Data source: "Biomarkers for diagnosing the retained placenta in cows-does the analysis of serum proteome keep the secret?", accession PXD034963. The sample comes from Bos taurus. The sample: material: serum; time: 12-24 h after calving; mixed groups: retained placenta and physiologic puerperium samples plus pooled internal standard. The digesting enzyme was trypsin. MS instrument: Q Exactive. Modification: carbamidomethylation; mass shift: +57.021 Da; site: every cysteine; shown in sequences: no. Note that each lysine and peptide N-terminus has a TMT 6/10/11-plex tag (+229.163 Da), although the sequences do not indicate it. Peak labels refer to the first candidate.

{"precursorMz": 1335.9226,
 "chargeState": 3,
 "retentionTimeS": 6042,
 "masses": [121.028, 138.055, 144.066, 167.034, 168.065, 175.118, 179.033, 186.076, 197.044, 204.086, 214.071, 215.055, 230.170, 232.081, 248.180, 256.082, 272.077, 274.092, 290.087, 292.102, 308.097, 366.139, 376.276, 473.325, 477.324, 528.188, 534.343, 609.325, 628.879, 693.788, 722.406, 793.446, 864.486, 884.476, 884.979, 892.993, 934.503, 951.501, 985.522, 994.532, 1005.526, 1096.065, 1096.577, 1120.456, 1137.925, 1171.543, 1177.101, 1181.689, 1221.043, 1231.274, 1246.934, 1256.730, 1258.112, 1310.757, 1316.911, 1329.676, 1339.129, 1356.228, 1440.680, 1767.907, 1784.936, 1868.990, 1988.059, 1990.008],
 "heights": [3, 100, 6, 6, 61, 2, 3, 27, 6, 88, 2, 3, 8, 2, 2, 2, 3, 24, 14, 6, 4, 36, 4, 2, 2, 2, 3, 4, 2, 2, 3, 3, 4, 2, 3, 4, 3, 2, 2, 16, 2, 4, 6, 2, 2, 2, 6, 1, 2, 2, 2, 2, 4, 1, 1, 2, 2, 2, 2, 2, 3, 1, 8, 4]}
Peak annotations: 138.055: ox HexNAc fragment, 144.066: ox HexNAc fragment, 168.065: ox HexNAc-2H2O, 186.076: ox HexNAc-H2O, 204.086: ox HexNAc, 230.170: whole tag, 274.092: ox NeuAc-H2O, 290.087: ox NeuGc-H2O, 292.102: ox NeuAc, 308.097: ox NeuGc, 366.139: ox HexHexNAc, 376.276: y1, 477.324: y2, 528.188: ox Hex2HexNAc, 534.343: y3, 609.325: b3, 722.406: b4, 793.446: b5, 864.486: b6, 892.993: Y0++, 951.501: b7, 994.532: Y1++, 1096.065: Y2++, 1177.101: Y3++, 1258.112: Y4++, 1339.129: Y5++, 1988.059: Y1
Leading candidate: TFMLAASWN(+2220.77)GTK - high
Calculated mass: 4004.7370 Da | Precursor mass error: +2.2 ppm | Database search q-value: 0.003 | Residues whose order the peaks leave open: T1-M3, W8-N9